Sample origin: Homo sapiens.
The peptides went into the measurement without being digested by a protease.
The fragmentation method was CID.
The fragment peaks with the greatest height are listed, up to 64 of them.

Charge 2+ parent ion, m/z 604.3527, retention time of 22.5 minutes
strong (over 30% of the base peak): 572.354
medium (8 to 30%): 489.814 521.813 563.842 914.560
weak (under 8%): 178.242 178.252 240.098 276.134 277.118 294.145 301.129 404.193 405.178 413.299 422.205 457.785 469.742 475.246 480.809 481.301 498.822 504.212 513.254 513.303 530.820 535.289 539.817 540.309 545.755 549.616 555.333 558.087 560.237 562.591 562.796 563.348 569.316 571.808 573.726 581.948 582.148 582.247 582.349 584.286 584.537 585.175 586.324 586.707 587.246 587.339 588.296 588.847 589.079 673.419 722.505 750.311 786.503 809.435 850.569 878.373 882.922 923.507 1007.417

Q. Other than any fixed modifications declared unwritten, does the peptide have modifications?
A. Yes, this peptide has oxidation on M4.

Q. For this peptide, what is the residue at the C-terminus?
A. Phenylalanine, symbol F.

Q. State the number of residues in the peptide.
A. The peptide is 9 residues long.

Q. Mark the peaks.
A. 276.134 [y2-H2O], 277.118 [y2-NH3], 294.145 [y2], 404.193 [y3-H2O], 405.178 [y3-NH3], 413.299 [b3], 422.205 [y3], 457.785 [b7(2+)], 513.303 [b8-NH3(2+)], 521.813 [b8(2+)], 535.289 [y4], 540.309 [y8(2+)], 572.354 [precursor-CH4SO(2+)], 673.419 [b5], 722.505 [b6-CH4SO], 786.503 [b6], 850.569 [b7-CH4SO], 914.560 [b7], 923.507 [y7]

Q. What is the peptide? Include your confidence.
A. KRKM(ox)ILQQF
Est. probability: 99%
Also possible: n/a

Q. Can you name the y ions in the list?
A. y2, y3, y4, y7 and y8.

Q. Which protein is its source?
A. DNA replication licensing factor MCM2 (MCM2, P49736), residues 896 to 904.

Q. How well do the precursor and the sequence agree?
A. Theoretical m/z = 604.3526, thus error = +0.1 ppm.

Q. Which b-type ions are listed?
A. b3, b5, b6, b7 and b8.